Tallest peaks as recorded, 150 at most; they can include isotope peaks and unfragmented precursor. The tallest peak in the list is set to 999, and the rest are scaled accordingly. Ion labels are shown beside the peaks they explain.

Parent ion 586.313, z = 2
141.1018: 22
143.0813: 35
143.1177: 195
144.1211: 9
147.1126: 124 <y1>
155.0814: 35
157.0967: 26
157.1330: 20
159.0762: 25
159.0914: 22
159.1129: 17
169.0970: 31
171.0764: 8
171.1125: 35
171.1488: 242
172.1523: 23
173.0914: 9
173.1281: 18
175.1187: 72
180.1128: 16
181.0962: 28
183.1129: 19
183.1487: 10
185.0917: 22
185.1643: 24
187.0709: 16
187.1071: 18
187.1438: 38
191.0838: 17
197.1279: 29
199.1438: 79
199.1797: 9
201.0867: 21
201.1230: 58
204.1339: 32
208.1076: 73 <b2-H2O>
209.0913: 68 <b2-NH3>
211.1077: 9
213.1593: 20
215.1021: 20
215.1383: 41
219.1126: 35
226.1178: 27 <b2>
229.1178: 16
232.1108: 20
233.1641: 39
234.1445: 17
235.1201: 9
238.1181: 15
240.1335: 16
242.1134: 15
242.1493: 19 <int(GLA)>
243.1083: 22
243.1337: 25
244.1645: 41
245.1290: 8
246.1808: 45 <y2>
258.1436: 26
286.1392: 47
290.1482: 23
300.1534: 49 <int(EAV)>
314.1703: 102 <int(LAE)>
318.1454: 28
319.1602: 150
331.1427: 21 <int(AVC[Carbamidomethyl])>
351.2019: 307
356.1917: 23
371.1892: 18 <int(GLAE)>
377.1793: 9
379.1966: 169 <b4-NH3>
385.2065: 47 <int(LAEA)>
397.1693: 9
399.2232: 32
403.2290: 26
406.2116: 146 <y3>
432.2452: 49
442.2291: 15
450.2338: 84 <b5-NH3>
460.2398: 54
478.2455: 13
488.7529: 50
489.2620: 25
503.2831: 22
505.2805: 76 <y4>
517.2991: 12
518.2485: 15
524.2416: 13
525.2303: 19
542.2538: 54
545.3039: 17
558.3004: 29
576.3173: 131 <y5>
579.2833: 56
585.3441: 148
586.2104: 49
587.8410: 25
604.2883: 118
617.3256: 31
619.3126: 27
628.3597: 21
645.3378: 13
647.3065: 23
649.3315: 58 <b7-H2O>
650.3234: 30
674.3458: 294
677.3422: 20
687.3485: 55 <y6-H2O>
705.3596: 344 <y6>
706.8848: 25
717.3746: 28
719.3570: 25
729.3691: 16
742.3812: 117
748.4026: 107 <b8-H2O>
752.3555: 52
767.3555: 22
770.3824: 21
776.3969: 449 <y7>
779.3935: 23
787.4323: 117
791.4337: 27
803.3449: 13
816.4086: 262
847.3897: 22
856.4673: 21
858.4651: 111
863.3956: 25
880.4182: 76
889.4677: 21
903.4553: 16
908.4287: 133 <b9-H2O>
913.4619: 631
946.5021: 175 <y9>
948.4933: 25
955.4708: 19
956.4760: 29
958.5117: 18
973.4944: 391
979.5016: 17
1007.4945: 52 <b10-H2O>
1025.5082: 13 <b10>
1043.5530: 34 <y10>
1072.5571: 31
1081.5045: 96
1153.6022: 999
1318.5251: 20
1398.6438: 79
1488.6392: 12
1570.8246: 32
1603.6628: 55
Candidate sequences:
* QPGLAEAVC[Carbamidomethyl]VK, 0.99
PTMs: carbamidomethylation on C9; Monoisotopic mass: 1170.6067 Da; Backbone bonds with an ion: 9 of 10; Source protein: Rho family-interacting cell polarization regulator 1 (RIPOR1, Q6ZS17); Location: 1008-1018; Taxon: Homo sapiens; Observed mass: 1170.611 Da

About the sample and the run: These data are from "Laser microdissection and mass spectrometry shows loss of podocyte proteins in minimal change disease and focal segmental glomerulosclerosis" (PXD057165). The sample was sourced from Homo sapiens. Experimental condition: material: kidney glomeruli (laser-microdissected, FFPE biopsy); clinical group: membranous nephropathy. Cleaved with trypsin. The instrument in this experiment was Q Exactive.